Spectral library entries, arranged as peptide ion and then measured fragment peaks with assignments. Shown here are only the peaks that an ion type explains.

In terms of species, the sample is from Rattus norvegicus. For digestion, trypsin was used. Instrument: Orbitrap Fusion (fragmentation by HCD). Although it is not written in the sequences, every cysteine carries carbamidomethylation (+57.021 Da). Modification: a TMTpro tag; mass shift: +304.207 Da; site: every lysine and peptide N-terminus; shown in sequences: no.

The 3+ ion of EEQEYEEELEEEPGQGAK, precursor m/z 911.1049
136.08 / 49 (imm(Y))
283.14 / 25 (internal PGQ)
305.21 / 45 (tag ion)
370.12 / 8 (internal EEE-18)
388.14 / 8 (internal EEE)
422.16 / 7 (internal EYE)
422.75 / 15 (y6-17(2+))
431.26 / 30 (y6(2+))
434.26 / 35 (b1)
451.32 / 100 (y1)
522.36 / 32 (y2)
563.30 / 22 (b2)
579.38 / 76 (y3)
691.36 / 29 (b3)
764.46 / 31 (y5)
792.41 / 12 (a4)
820.40 / 86 (b4)
861.51 / 62 (y6)
983.46 / 25 (b5)
1112.51 / 20 (b6)
1241.55 / 10 (b7)
1370.59 / 16 (b8)
1371.60 / 16 (b8+i)
Certainty: 99%

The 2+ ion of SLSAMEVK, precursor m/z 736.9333
305.21 / 50 (tag ion)
332.13 / 2 (internal AME)
364.25 / 10 (a1)
392.25 / 65 (b1)
419.16 / 4 (internal SAME)
451.32 / 100 (y1)
477.34 / 15 (a2)
487.32 / 9 (b2-18)
505.33 / 27 (b2)
550.39 / 51 (y2)
564.37 / 6 (a3)
574.35 / 7 (b3-18)
592.36 / 41 (b3)
635.40 / 12 (a4)
645.39 / 13 (b4-18)
661.42 / 5 (y3-18)
663.40 / 60 (b4)
679.43 / 26 (y3)
727.93 / 13 (parent-18(2+))
766.44 / 6 (a5)
794.44 / 41 (b5)
810.47 / 23 (y4)
881.51 / 21 (y5)
895.49 / 11 (a6)
905.47 / 4 (b6-18)
923.48 / 78 (b6)
968.54 / 22 (y6)
994.56 / 6 (a7)
1022.55 / 41 (b7)
1081.62 / 8 (y7)
Certainty: 99%

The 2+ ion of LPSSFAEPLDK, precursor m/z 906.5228
120.08 / 1 (imm(F))
185.09 / 1 (internal PS)
201.09 / 1 (internal AE)
254.11 / 3 (internal PSS-18)
272.12 / 3 (internal PSS)
305.21 / 33 (tag ion)
326.17 / 2 (internal PLD)
390.30 / 44 (a1)
418.30 / 100 (b1)
419.19 / 2 (internal PSSF)
451.32 / 33 (y1)
490.23 / 2 (internal PSSFA)
515.35 / 2 (b2)
566.35 / 10 (y2)
574.39 / 1 (a3)
602.38 / 4 (b3)
619.27 / 6 (internal PSSFAE)
661.42 / 1 (y3-18)
671.40 / 2 (b4-18)
679.43 / 2 (y3)
689.42 / 5 (b4)
697.88 / 1 (y10(2+))
776.48 / 53 (y4)
808.49 / 2 (a5)
818.47 / 2 (b5-18)
836.48 / 6 (b5)
887.52 / 4 (y5-18)
976.56 / 5 (y6)
1008.57 / 1 (a7)
1036.56 / 14 (b7)
1123.63 / 2 (y7)
1210.66 / 2 (y8)
1361.73 / 3 (b10)
1376.74 / 1 (y10-18)
1394.75 / 14 (y10)
Certainty: 99%

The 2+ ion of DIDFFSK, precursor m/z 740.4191
120.08 / 32 (imm(F))
305.21 / 36 (tag ion)
382.18 / 22 (internal FFS)
420.24 / 100 (b1)
451.32 / 50 (y1)
533.33 / 19 (b2)
538.35 / 60 (y2)
648.35 / 97 (b3)
685.42 / 29 (y3)
767.43 / 10 (a4)
795.42 / 37 (b4)
832.49 / 31 (y4)
914.50 / 17 (a5)
929.50 / 9 (y5-18)
942.49 / 28 (b5)
947.52 / 17 (y5)
1029.52 / 10 (b6)
1060.60 / 10 (y6)
Certainty: 99%

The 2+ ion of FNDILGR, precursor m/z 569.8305
120.08 / 6 (imm(F))
157.11 / 2 (y1-18)
158.09 / 17 (y1-17)
175.12 / 50 (y1)
199.18 / 6 (internal IL-28)
215.11 / 16 (y2-17)
227.18 / 4 (internal IL)
230.08 / 5 (internal ND)
232.14 / 13 (y2)
305.21 / 12 (tag ion)
328.20 / 13 (y3-17)
343.16 / 10 (internal NDI)
345.22 / 11 (y3)
424.29 / 5 (a1)
441.28 / 3 (y4-17)
452.28 / 9 (b1)
456.25 / 3 (internal NDIL)
458.31 / 100 (y4)
555.32 / 2 (y5-18)
566.33 / 7 (b2)
573.34 / 8 (y5)
670.35 / 5 (y6-17)
681.35 / 75 (b3)
687.38 / 7 (y6)
766.44 / 2 (a4)
794.44 / 18 (b4)
907.52 / 3 (b5)
Certainty: 99%

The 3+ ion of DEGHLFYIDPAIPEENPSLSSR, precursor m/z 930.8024
120.08 / 2 (imm(F))
136.08 / 3 (imm(Y))
141.10 / 4 (internal PA-28)
169.10 / 8 (internal PA)
175.12 / 3 (y1)
199.11 / 3 (internal PE-28)
213.09 / 2 (internal DP)
227.10 / 3 (internal PE)
233.16 / 2 (internal LF-28)
261.16 / 2 (internal LF)
262.15 / 1 (y2)
282.18 / 2 (internal PAI)
283.14 / 4 (internal FY-28)
284.12 / 4 (internal DPA)
305.21 / 2 (tag ion)
311.14 / 3 (internal FY)
324.13 / 2 (internal EGH)
349.18 / 3 (y3)
356.15 / 2 (internal PEE)
372.19 / 100 (b4(2+))
392.18 / 3 (internal YID)
419.72 / 1 (b5-18(2+))
420.24 / 7 (b1)
424.22 / 1 (internal LFY)
428.73 / 64 (b5(2+))
470.19 / 4 (internal PEEN)
493.26 / 1 (b6-18(2+))
502.26 / 42 (b6(2+))
539.25 / 2 (internal FYID)
549.28 / 3 (b2)
558.27 / 3 (y10(2+))
583.79 / 19 (b7(2+))
606.30 / 19 (b3)
629.33 / 2 (y6-17)
640.34 / 3 (b8(2+))
646.35 / 8 (y6)
697.85 / 20 (b9(2+))
715.37 / 4 (a4)
743.36 / 22 (b4)
746.38 / 1 (b10(2+))
760.39 / 9 (y7)
781.89 / 2 (b11(2+))
828.45 / 3 (a5)
856.45 / 9 (b5)
889.44 / 7 (y8)
975.52 / 1 (a6)
1003.52 / 5 (b6)
1018.48 / 3 (y9)
1097.52 / 2 (y10-18)
1098.51 / 2 (y10-17)
1115.53 / 48 (y10)
1166.58 / 3 (b7)
1228.61 / 4 (y11)
1299.65 / 2 (y12)
1394.69 / 3 (b9)
1396.70 / 24 (y13)
1511.73 / 4 (y14)
Certainty: 99%